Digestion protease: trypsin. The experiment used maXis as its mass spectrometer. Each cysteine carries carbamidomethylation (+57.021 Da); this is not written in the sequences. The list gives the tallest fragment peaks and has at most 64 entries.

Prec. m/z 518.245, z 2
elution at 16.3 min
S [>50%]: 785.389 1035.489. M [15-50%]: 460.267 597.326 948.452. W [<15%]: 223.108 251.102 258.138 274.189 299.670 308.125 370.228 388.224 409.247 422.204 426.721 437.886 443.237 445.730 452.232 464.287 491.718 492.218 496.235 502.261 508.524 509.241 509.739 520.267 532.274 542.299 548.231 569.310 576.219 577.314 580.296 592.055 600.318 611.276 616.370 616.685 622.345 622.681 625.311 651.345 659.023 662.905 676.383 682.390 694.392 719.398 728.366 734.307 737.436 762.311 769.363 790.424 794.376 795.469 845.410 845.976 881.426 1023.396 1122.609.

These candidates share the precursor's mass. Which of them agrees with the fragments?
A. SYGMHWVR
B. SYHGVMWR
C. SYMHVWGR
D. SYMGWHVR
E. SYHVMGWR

(A)
How many b and y ions does each candidate match? 10 for A, 3 for B, 3 for C, 6 for D and 3 for E.

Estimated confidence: very high
Assigned peaks:
274.189 y2
460.267 y3
597.326 y4
728.366 y5
785.389 y6
948.452 y7
251.102 b2
308.125 b3
576.219 b5
762.311 b6
443.237 y3-NH3
580.296 y4-NH3
223.108 a2
548.231 a5
734.307 a6
509.241 precursor-H2O++
1035.489 precursor